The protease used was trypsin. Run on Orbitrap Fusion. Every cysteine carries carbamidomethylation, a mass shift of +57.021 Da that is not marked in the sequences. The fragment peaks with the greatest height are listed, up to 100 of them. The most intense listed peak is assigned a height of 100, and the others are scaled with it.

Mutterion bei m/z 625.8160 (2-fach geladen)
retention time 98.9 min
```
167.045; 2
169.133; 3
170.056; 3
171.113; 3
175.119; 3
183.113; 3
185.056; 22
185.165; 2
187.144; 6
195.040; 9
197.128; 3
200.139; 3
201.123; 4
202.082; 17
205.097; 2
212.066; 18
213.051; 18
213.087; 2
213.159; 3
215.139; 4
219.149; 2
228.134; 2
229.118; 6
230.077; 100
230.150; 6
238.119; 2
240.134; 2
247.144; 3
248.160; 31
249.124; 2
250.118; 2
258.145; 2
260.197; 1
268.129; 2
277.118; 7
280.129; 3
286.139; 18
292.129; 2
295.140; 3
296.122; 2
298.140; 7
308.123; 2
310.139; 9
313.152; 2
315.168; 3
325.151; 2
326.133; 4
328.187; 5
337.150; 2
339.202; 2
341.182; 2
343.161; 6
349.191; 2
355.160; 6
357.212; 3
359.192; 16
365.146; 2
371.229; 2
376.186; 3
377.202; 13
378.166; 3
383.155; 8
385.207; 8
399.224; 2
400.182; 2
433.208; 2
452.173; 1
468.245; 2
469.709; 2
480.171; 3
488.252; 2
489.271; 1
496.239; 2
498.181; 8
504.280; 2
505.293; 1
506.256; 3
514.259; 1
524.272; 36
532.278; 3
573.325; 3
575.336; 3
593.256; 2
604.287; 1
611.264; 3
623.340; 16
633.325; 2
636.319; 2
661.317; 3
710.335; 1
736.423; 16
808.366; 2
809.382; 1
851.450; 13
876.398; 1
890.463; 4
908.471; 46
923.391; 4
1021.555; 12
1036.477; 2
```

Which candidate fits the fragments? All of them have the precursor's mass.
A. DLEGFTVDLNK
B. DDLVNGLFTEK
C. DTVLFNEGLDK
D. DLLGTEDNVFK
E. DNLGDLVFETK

E
Counting the matched b and y ions gives 2 for A, 2 for B, 2 for C, 3 for D and 11 for E.

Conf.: 0.99
Peak assignments:
171.113,internal LG
185.165,internal LV-CO
200.139,internal NL-CO
201.123,internal DL-CO
202.082,a2
212.066,b2-H2O
213.051,b2-NH3
213.159,internal LV
219.149,internal VF-CO
228.134,internal NL
229.118,internal DL
230.077,b2
230.150,y2-H2O
247.144,internal VF
248.160,y2
249.124,internal FE-CO
277.118,internal FE
286.139,internal LGD
315.168,a3
325.151,b3-H2O
326.133,b3-NH3
328.187,internal DLV
343.161,b3
359.192,y3-H2O
376.186,internal VFE
377.202,y3
378.166,internal FET
383.155,b4-NH3
385.207,internal GDLV
399.224,internal LGDL
400.182,b4
489.271,internal LVFE
498.181,b5-NH3
506.256,y4-H2O
524.272,y4
611.264,b6-NH3
623.340,y5
710.335,b7-NH3
736.423,y6
851.450,y7
890.463,y8-H2O
908.471,y8
1021.555,y9